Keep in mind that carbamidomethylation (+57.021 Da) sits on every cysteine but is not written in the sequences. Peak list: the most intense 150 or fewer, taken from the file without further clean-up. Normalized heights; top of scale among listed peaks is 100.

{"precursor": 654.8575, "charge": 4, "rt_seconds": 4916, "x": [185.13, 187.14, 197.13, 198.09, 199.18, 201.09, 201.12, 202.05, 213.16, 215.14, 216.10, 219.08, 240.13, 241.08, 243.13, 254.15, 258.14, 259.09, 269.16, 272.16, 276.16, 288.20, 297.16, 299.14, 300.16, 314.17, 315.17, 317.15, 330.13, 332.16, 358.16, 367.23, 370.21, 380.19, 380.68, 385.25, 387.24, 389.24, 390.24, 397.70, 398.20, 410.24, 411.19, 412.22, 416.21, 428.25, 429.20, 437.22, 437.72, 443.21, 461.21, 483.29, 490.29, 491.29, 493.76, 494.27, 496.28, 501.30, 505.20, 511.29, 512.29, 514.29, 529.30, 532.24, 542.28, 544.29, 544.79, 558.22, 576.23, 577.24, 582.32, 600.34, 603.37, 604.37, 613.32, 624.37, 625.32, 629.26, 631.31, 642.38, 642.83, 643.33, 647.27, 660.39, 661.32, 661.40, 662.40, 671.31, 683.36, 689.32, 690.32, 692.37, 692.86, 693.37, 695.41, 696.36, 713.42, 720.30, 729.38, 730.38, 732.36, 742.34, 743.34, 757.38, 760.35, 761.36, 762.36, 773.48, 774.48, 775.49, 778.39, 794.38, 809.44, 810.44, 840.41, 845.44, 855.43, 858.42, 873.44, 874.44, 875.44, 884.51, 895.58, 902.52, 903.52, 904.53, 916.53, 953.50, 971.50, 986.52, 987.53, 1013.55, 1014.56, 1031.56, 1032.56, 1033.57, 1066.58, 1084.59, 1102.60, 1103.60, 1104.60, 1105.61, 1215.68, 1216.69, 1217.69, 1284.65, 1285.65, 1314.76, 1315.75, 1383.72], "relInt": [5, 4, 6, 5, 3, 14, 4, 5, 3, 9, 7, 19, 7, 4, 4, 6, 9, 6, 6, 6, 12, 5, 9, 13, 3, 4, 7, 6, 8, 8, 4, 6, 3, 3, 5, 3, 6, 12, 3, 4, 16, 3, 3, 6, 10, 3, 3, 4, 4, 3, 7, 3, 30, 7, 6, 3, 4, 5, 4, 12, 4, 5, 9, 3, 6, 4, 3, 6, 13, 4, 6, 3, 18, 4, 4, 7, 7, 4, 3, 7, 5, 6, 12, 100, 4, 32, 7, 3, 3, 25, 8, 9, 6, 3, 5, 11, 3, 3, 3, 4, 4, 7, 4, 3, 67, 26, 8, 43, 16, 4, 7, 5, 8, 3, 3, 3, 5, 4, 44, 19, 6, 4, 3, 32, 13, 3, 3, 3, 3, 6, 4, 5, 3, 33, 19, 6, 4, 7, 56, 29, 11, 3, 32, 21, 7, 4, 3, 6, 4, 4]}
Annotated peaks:
276.16 y(2)
389.24 y(3)
490.29 y(4)
603.37 y(5)
660.39 y(6)
773.48 y(7)
387.24 y(7)^2
902.52 y(8)
1031.56 y(9)
1102.60 y(10)
1215.68 y(11)
1314.76 y(12)
600.34 y(23)^4
219.08 b(2)
332.16 b(3)
461.21 b(4)
576.23 b(5)
689.32 b(6)
760.35 b(7)
873.44 b(8)
986.52 b(9)
258.14 y(2)-18
642.38 y(6)-18
884.51 y(8)-18
1013.55 y(9)-18
1084.59 y(10)-18
558.22 b(5)-18
625.32 b(6)-64
671.31 b(6)-18
696.36 b(7)-64
742.34 b(7)-18
809.44 b(8)-64
855.43 b(8)-18
1284.65 b(13)-18
1383.72 b(14)-18
661.32 a(6)
732.36 a(7)
845.44 a(8)
185.13 internal IA
187.14 internal LT-28
197.13 internal LT-18
198.09 internal TGG-18
201.09 internal AE
201.12 internal TV
213.16 internal VI
215.14 internal LT
216.10 internal TGG
241.08 internal EE-18
243.13 internal LE
254.15 internal LTG-18
259.09 internal EE
272.16 internal LTG
300.16 internal DIA
314.17 internal IAE
315.17 internal GGTV
317.15 internal TGGT
330.13 internal AEE
358.16 internal LED
385.25 internal ILTG
429.20 internal EDIA
443.21 internal IAEE
505.20 internal M(+15.99)LED
390.24 y(3) M+1
491.29 y(4) M+1
577.24 b(5) M+1
604.37 y(5) M+1
661.40 y(6) M+1
662.40 y(6) M+2
690.32 b(6) M+1
743.34 b(7)-18 M+1
761.36 b(7) M+1
762.36 b(7) M+2
774.48 y(7) M+1
775.49 y(7) M+2
810.44 b(8)-64 M+1
874.44 b(8) M+1
875.44 b(8) M+2
903.52 y(8) M+1
904.53 y(8) M+2
987.53 b(9) M+1
1014.56 y(9)-18 M+1
1032.56 y(9) M+1
1033.57 y(9) M+2
1103.60 y(10) M+1
1104.60 y(10) M+2
1105.61 y(10) M+3
1216.69 y(11) M+1
1217.69 y(11) M+2
1285.65 b(13)-18 M+1
1315.75 y(12) M+1
Top candidate: AM(+15.99)LEDIAILTGGTVIAEEIGLTLEK, 0.99
Mods: oxidation on M2 | Chemical formula: C115H198N26O40S | Share of listed intensity explained: 78% | Bonds covered: 19 of 24 | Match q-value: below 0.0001 | Neutral mass: 2615.401 Da | Residues the ladder does not order: A1-M2, T10-T13, E24-K25

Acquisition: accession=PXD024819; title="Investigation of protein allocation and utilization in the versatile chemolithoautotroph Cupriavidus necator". The sample derives from Cupriavidus necator H16. Bead-beating lysis in urea/TEAB, DTT reduction, chloroacetamide alkylation, Lys-C and trypsin digestion, SPE cleanup; nanoLC C18 (50 cm) 90 min gradient on Q Exactive HF, data-dependent top-8 acquisition, label-free. Proteins were cut into peptides with trypsin. Mass spectrometer Q Exactive HF, fragmentation HCD.